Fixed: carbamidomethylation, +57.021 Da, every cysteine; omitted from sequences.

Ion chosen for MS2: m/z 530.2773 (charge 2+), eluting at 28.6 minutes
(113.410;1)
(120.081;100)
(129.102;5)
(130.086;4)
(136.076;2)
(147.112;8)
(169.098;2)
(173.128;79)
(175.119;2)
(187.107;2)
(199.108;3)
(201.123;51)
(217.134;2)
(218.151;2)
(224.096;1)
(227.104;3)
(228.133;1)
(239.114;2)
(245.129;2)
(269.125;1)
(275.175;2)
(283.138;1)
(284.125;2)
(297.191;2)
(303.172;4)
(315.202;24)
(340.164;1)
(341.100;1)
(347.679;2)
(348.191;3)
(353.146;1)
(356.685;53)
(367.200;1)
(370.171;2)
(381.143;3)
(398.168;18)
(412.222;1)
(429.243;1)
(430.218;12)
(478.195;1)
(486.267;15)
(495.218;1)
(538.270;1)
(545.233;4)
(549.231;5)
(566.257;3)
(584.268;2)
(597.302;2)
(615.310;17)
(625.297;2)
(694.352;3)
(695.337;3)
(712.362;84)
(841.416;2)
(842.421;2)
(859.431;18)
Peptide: SLFPEGNPAK (99%)
Monoisotopic mass: 1058.5397 Da; Bonds covered: 8 of 9; From protein: Unconventional myosin-Ib (MYO1B, O43795); Order not shown by the fragments: S1-L2
Interpreted peaks:
imm F 120.081
y1-H2O 129.102
y1-NH3 130.086
y1 147.112
PA internal 169.098
a2 173.128
PE-CO internal 199.108
b2 201.123
FP-CO internal 217.134
y2 218.151
PE internal 227.104
FP internal 245.129
GNP internal 269.125
NPA internal 283.138
PEG internal 284.125
y3-H2O 297.191
y3 315.202
GNPA internal 340.164
y7-H2O++ 347.679
b3 348.191
y7++ 356.685
PEGN internal 398.168
y4-NH3 412.222
y4 429.243
y8++ 430.218
y5 486.267
PEGNP internal 495.218
PEGNPA internal 566.257
y6-H2O 597.302
y6 615.310
y7-H2O 694.352
y7-NH3 695.337
y7 712.362
y8-H2O 841.416
y8-H2O 13C 842.421
y8 859.431

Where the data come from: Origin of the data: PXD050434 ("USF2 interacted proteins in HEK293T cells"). Species sampled: Homo sapiens. Recorded for this sample: strain: HEK293T; material: cells; genotype: overexpression of GFP-USF2; treatment: GFP-Trap pull-down (bait GFP-USF2); extract: GFP-Trap eluate. Digestion: trypsin. Setup: Orbitrap Exploris 240, HCD.